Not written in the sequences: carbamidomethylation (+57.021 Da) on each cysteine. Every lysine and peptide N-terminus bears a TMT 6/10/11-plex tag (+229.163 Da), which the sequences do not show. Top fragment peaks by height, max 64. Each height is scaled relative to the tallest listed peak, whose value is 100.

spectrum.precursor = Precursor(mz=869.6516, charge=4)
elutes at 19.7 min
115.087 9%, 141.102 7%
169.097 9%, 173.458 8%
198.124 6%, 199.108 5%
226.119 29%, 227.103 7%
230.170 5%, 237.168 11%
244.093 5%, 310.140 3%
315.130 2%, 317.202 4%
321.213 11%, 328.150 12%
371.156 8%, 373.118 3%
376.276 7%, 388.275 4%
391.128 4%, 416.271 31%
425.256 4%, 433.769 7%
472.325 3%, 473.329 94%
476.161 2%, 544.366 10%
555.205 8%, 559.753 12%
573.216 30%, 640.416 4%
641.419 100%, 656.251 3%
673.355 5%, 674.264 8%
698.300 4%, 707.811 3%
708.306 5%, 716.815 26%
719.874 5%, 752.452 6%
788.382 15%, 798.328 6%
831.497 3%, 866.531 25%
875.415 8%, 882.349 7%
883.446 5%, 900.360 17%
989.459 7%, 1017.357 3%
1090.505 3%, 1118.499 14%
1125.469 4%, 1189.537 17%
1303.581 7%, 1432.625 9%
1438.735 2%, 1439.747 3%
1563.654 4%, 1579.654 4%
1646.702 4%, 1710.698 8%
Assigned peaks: 376.276 y1 +K | 473.329 y2 +P | 237.168 y2^2+ | 544.366 y3 +A | 641.419 y4 +P | 321.213 y4^2+ | 866.531 y6 +PQ | 433.769 y6^2+ | 1438.735 y12 | 719.874 y12^2+ | 883.446 y15^2+ +PET | 317.202 b1 +S | 416.271 b2 +V | 673.355 b4 +PC | 788.382 b5 +D | 875.415 b6 +S | 989.459 b7 +N | 1118.499 b8 +E | 1189.537 b9 +A | 1303.581 b10 +N | 1432.625 b11 +E | 1579.654 b12 +M[Oxidation] | 1710.698 b13 +M | 752.452 y5-NH3 | 425.256 y6-NH3^2+ | 1646.702 b13-CH4SO | 388.275 a2 | 1090.505 a8 | 141.102 int PA-CO | 169.097 int PA | 198.124 int PQ-CO | 199.108 int TP | 226.119 int PQ | 227.103 int PE | 244.093 int NE | 310.140 int PET-H2O | 315.130 int NEA | 328.150 int PET | 371.156 int PTGD | 373.118 int PCD | 391.128 int NEM[Oxidation] | 573.216 int PTGDSD | 230.170 cleaved tag | 1439.747 y12 isotope
Candidate: SVPCDSNEANEM[Oxidation]MPETPTGDSDPQPAPK 55%; or SVPCDSNEANEMM[Oxidation]PETPTGDSDPQPAPK 40%
Localization is not certain.
From protein: Sperm protein associated with the nucleus on the X chromosome A (SPANXA1, Q9NS26); Position in protein: 13-40; Species: Homo sapiens; Measured neutral mass: 3474.577 Da

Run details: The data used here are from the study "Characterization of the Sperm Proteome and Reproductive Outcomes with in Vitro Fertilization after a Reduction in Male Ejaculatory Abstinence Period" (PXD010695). Taxon: Homo sapiens. Protein cleavage by trypsin. The instrument in this experiment was Orbitrap Fusion; ions were fragmented by HCD.